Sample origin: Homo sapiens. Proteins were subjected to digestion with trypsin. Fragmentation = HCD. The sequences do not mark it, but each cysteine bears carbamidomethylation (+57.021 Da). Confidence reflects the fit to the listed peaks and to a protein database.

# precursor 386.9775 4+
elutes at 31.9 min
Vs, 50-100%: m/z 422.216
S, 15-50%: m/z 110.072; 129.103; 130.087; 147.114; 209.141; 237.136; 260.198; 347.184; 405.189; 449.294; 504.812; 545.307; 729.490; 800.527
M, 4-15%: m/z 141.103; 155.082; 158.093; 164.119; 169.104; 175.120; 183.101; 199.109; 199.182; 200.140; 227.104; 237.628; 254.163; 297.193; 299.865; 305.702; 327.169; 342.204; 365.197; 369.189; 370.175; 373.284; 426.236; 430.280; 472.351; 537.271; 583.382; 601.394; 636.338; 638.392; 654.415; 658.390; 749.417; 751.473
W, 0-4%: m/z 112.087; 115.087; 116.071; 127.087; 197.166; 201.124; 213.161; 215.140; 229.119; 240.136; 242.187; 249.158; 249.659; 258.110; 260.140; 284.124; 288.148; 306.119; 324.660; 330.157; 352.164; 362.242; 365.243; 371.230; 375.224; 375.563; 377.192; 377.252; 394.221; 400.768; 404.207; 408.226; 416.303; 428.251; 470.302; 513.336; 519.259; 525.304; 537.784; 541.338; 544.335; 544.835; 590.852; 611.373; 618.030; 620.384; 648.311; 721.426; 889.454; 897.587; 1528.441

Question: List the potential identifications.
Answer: {"HVQGPEPAKEVLLK": "99%"}

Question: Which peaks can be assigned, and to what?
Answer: b4 (422.216), y8^2 (449.294), imm H (110.072), y1-18 (129.103), b4-17 (405.189), b2 (237.136), y1 (147.114), a2 (209.141), b3-18 (347.184), y1-17 (130.087), y9-18^2 (504.812), y6 (729.490), y2 (260.198), y7 (800.527), internal PE (227.104), y5 (601.394), y3 (373.284), b3 (365.197), internal PAKEVL (638.392), y4 (472.351), internal AK (200.140), internal PE-28 (199.109), b10^2 (537.271), internal EVL (342.204), y5-18 (583.382), internal PAK (297.193), internal GP (155.082), internal EPAK (426.236), b3^2 (183.101), y8^3 (299.865), a4 (394.221), internal GPE (284.124), y2-18 (242.187), internal PAKEV (525.304), y7^2 (400.768), internal EV (229.119), internal GP-28 (127.087), internal VL (213.161), y8 (897.587), b5^2 (260.140), y11^2 (590.852), b6 (648.311), b6^2 (324.660), internal AKEV (428.251), internal EV-28 (201.124), b4-18 (404.207), internal KEVL (470.302)

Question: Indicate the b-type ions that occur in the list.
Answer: b2, b3, b4, b5, b6 and b10.

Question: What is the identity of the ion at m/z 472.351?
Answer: The peak at m/z 472.351 is the ion y4, which here means the last 4 residues (VLLK), charge 1+.

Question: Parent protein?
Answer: Cingulin (CGN, Q9P2M7), residues 454 to 467.

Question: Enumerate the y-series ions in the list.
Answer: y1, y2, y3, y4, y5, y6, y7, y8 and y11.